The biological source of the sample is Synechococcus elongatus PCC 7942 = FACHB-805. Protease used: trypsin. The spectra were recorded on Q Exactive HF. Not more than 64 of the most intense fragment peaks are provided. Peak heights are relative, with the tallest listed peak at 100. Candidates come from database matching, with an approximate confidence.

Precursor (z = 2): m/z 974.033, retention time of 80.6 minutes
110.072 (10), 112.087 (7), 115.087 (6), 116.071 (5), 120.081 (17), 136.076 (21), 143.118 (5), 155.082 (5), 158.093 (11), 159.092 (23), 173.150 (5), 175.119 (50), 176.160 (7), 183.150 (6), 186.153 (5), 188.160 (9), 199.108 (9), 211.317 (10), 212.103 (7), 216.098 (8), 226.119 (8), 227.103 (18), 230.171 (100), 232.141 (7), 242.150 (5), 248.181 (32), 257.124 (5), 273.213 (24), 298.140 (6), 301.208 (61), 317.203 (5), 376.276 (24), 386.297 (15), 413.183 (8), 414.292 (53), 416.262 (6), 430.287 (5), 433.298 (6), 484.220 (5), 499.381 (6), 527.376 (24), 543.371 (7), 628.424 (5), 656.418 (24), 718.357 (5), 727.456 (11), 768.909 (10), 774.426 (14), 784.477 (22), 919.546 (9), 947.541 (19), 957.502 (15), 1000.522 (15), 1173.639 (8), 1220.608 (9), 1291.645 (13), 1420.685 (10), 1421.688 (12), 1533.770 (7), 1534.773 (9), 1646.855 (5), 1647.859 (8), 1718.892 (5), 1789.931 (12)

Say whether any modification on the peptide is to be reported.
Yes; a TMT 6/10/11-plex tag on the N-terminus.

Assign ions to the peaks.
175.119 y1, 232.141 y2, 416.262 y4, 774.426 y7, 1000.522 y9, 1220.608 y11, 1291.645 y12, 1420.685 y13, 1533.770 y14, 1646.855 y15, 301.208 b1, 414.292 b2, 527.376 b3, 656.418 b4, 727.456 b5, 784.477 b6, 947.541 b7, 1173.639 b9, 158.093 y1-NH3, 273.213 a1, 386.297 a2, 499.381 a3, 628.424 a4, 919.546 a7, 199.108 int. PE-CO, 227.103 int. PE, 242.150 int. AIG, 413.183 int. PEW, 484.220 int. PEWA, 112.087 Imm-R-NH3, 136.076 Imm-Y, 159.092 Imm-W, 230.171 intact tag, 1421.688 y13 13C, 1534.773 y14 13C, 1647.859 y15 13C

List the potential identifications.
(tmt)-ALIEAGYPEWATAIGR
Reliability: 0.99

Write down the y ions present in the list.
y1, y2, y4, y7, y9, y11, y12, y13, y14 and y15.

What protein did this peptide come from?
7-cyano-7-deazaguanine synthase (queC, Q31NK6), residues 209 to 224.